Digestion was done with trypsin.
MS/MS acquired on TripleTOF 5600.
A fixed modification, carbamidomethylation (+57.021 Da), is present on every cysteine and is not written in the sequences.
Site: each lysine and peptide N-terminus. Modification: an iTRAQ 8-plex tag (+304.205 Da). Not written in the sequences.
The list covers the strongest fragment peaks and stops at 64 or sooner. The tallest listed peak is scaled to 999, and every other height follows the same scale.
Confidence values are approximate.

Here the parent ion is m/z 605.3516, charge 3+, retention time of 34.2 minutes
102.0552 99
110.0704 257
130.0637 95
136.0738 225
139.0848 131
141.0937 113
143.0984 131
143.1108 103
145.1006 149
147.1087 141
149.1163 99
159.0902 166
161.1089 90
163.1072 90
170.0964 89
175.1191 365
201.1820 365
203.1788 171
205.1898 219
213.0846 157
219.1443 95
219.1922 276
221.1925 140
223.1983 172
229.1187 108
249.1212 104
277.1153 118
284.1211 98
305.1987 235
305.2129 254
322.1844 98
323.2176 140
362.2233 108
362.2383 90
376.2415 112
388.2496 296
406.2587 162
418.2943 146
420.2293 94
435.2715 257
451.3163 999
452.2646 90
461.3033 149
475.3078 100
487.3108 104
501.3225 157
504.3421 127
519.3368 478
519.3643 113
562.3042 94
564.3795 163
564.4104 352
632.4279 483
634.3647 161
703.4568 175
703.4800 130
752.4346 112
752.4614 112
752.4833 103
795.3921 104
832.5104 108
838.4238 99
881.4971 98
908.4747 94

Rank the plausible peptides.
TILAETEGMLK (0.99)

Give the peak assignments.
y1+ = 451.3163 | y2+ = 564.4104 | y4+ = 752.4614 | y5+ = 881.4971 | b1+ = 406.2587 | b2+ = 519.3368 | b3+ = 632.4279 | b4+ = 703.4568 | b5+ = 832.5104 | imm E = 102.0552 | intact tag = 305.2129